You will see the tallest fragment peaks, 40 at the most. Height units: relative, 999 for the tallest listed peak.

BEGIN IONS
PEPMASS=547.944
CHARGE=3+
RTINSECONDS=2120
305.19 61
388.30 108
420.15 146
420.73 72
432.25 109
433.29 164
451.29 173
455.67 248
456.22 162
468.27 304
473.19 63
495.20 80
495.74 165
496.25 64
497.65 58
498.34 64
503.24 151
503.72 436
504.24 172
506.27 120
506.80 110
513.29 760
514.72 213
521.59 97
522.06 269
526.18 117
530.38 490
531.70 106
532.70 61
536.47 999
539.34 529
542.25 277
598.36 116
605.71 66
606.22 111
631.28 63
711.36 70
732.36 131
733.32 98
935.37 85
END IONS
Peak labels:
- y3, 432.25
- y4, 503.24
- y5, 631.28
- y6, 732.36
- b1, 433.29
- b3, 711.36
- b5^2, 455.67
- b6^2, 506.27
- y9-H2O^2, 514.72
- prec-H2O^3, 542.25
Suggested sequence: [TMTpro]-QYDQATQAQER
Posterior probability: 90%
PTMs: a TMTpro tag on the N-terminus
Monoisotopic mass: 1640.8079 Da
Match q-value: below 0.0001
Protein: Trigger factor (tig, A0ABY3WR90)
Residues: 275-285
Observed mass: 1640.810 Da

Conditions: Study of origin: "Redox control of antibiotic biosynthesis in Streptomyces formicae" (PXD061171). The analysed material came from Streptomyces formicae. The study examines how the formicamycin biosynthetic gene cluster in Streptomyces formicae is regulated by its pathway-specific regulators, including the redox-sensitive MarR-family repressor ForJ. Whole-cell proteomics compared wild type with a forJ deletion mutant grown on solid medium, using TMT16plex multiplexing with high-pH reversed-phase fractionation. The sample: material: whole-cell biomass; medium: SFM agar; time: 5 days growth. The peptides result from digestion with trypsin. Fragment spectra were generated by CID and measured on Orbitrap Eclipse. MS2 resolution: low (0.5 m/z tolerance).